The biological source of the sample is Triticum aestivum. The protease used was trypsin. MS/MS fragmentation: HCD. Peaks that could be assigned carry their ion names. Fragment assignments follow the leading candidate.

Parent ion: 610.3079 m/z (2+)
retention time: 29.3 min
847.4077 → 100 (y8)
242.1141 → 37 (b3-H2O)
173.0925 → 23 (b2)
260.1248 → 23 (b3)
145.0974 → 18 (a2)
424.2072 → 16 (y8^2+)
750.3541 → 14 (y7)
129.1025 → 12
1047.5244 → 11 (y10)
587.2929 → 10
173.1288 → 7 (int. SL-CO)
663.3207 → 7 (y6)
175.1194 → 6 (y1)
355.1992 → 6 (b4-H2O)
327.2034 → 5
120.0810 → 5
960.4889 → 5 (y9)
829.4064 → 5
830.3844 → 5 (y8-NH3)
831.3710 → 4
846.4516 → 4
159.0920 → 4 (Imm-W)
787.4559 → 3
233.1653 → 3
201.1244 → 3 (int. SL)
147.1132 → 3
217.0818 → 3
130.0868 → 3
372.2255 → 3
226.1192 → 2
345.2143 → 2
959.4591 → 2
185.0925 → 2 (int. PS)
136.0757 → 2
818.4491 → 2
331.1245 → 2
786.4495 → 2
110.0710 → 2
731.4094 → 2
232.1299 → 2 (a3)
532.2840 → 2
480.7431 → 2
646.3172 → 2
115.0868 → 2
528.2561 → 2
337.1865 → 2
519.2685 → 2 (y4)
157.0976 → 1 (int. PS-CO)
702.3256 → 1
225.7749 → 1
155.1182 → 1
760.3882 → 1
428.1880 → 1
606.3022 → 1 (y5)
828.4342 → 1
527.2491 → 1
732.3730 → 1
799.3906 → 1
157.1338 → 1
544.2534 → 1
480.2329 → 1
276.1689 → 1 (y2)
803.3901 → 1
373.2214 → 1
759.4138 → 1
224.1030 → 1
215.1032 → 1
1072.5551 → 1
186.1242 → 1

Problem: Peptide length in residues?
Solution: 12 residues in total.

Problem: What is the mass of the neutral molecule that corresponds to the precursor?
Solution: 1218.601 Da. Working: subtract the proton mass 1.00728 from the m/z, then multiply by 2.

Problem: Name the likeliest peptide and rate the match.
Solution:
* TASLPSGSGWTR	99%

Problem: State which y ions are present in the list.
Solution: y1, y2, y4, y5, y6, y7, y8, y9 and y10.

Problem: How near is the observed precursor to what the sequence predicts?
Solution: Computed m/z 610.3069, giving +1.6 ppm error.